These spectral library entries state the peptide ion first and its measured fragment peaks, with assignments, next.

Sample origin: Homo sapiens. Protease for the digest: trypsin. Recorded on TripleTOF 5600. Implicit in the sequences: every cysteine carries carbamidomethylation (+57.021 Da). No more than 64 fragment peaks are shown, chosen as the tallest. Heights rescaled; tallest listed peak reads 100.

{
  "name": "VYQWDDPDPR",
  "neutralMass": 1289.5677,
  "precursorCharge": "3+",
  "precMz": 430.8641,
  "mz": [84.043,86.096,88.037,101.070,117.065,120.080,130.064,136.072,147.111,175.118,201.125,211.105,213.081,229.123,231.060,235.144,242.630,254.157,255.140,263.140,272.172,292.127,300.159,315.134,338.176,371.208,391.186,391.203,398.905,400.113,411.905,414.258,415.246,417.146,417.918,439.236,468.798,478.204,484.256,502.304,510.257,510.280,510.337,545.205,554.336,561.318,568.357,577.269,593.361,599.274,599.290,615.379,633.363,641.344,670.356,670.392,694.459,777.333,808.353,823.498,823.533],
  "intensity": [3,10,3,5,4,6,6,8,4,11,4,4,4,6,4,11,12,3,4,5,100,7,9,4,4,3,5,6,3,4,7,7,5,4,5,9,5,3,23,6,6,10,3,3,17,9,4,4,3,4,4,4,12,4,4,10,6,3,4,5,4],
  "annotation": ["Imm-Q-NH3","","","Imm-Q","","","","","","y1","","","","","","a2","y4^2+","","y2-NH3","b2","y2","","","","","","","b3","","","","","","","","","","","y4","","","","","","","","","b4","","y5","","","","","","","","","","",""]
}
Match confidence: confident